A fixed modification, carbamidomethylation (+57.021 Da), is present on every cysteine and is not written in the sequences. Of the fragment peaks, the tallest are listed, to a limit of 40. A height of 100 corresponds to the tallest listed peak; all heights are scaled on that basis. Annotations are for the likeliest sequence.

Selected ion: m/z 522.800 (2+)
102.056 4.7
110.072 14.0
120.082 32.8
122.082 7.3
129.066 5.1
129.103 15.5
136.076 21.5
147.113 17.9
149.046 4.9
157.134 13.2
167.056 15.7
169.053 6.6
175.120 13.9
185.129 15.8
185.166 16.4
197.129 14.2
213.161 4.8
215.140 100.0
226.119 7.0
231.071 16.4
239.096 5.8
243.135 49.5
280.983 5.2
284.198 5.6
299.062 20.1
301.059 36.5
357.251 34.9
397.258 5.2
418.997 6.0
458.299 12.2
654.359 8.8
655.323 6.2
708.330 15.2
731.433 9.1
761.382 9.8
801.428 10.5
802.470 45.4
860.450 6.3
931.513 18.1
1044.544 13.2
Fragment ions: 147.113: y1 +K, 357.251: y3 +PI, 458.299: y4 +T, 731.433: y7 +SSV, 802.470: y8 +A, 931.513: y9 +E, 243.135: b2 +IE, 129.103: y1-18, 215.140: a2, 102.056: E immonium
Proposed sequence: IEASSVTPIK
Estimated confidence: near certain
Elemental formula: C46H81N11O16; Monoisotopic mass: 1043.5863 Da; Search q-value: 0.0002; Protein match: Rab effector MyRIP (Myrip, Q8K3I4); Position in protein: 810-819; Taxon: Mus musculus; Observed mass: 1043.585 Da; Residues whose order the peaks leave open: S4-V6, P8-I9

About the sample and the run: Organism(s): Mus musculus. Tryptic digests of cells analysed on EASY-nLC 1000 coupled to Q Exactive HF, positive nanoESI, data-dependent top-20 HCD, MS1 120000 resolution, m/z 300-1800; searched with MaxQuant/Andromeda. Proteins were digested with trypsin. Tandem mass spectra were obtained on Q Exactive HF. The software merged each recognised isotope cluster into one peak at charge 1.